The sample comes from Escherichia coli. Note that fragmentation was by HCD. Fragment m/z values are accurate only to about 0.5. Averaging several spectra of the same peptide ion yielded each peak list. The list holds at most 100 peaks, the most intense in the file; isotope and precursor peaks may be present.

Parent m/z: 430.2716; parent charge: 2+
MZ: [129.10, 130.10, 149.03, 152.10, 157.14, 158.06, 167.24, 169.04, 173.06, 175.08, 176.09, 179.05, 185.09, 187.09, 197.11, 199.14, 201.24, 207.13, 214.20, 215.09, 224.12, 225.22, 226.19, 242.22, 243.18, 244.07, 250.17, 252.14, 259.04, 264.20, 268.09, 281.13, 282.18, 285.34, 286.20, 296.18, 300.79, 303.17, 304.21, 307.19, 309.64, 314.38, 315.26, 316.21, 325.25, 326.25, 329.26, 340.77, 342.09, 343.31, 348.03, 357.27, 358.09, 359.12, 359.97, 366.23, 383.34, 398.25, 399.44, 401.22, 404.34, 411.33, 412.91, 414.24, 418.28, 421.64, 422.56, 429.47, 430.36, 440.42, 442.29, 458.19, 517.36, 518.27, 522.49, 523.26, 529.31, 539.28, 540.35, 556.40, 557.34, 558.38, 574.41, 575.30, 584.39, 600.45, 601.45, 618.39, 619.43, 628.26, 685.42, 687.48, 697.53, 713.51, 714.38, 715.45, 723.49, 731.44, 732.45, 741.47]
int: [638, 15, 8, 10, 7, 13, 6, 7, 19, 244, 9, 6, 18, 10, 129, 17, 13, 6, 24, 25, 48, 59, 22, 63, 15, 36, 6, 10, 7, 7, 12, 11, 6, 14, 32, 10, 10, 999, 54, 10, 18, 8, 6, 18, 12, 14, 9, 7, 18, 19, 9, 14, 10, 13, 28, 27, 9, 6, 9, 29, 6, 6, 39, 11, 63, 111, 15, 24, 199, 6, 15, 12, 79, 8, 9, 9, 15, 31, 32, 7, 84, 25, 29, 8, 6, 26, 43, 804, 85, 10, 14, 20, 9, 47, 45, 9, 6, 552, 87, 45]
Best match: KLTVDKR
Conf.: near certain
Other candidates: none close
Theoretical neutral mass: 858.5287 Da; Bonds covered: 6 of 6; Species: Escherichia coli; Order not fixed by the main ion series: none
Peak labels: y(1) (175.08), a(2) (214.20), b(2)-18 (224.12), b(2)-17 (225.22), b(2) (242.22), y(2)-17 (286.20), y(2) (303.17), y(6)^2 (366.23), y(3)-17 (401.22), y(3) (418.28), y(4) (517.36), y(4) 13C (518.27), b(5)-18 (539.28), b(5)-17 (540.35), b(5) (557.34), b(5) 13C (558.38), y(5)-18 (600.45), y(5) (618.39), y(5) 13C (619.43), y(6)-18 (713.51), y(6) (731.44), y(6) 13C (732.45)